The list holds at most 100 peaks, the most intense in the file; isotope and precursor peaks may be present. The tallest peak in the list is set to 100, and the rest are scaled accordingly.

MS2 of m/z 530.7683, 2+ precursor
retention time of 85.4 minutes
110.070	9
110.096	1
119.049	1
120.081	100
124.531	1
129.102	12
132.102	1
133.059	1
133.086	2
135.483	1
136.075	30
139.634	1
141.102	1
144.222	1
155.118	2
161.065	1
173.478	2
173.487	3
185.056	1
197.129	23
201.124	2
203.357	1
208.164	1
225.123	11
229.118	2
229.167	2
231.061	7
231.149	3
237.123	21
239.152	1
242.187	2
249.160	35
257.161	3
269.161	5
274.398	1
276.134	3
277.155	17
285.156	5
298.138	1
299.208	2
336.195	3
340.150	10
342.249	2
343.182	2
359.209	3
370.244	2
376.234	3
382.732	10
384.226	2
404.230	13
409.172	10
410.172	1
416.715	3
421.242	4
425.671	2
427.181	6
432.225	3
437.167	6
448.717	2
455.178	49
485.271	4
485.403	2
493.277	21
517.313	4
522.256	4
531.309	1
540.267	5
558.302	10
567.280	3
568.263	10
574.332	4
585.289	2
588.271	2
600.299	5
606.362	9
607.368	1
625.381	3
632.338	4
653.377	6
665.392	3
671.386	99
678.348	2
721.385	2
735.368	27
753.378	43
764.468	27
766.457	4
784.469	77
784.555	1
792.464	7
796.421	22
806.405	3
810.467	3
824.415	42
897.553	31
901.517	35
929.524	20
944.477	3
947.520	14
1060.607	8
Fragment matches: y2 = 237.123, y5 = 493.277, y6 = 606.362, y7 = 721.385, b2 = 225.123, b3 = 340.150, b4 = 455.178, b5 = 568.263, b7 = 753.378, b8 = 824.415, b4-18 = 437.167, b6-18 = 678.348, b7-18 = 735.368, b8-18 = 806.405, a2 = 197.129, a4 = 427.181, a5 = 540.267, a8 = 796.421, prec-17^2+ = 522.256, internal-KGA = 257.161, internal-GAF = 276.134, internal-LKG = 299.208, internal-LKGA = 370.244, internal-KGAF = 404.230, imm F = 120.081, y6 iso1 = 607.368
Best candidate: (pyro)-QLDDLKGAFA
ID confidence: 0.99
Runners-up: none close
Cleavages seen: 6 of 9
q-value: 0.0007
From protein: Hemoglobin fetal subunit beta (P02081)
Organism: Bos taurus
Neutral mass: 1059.522 Da

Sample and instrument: The biological source of the sample is Homo sapiens. Sample conditions: run type: fraction series; strain: SK-N-MC expressing HLA-A*02:01; material: cells; health: Ewing sarcoma; treatment: untreated; extract: HLA class I peptides (bb7.2 immunoprecipitation); fraction: 9. These peptides were analyzed without prior protease digestion. The instrument used was Orbitrap Fusion.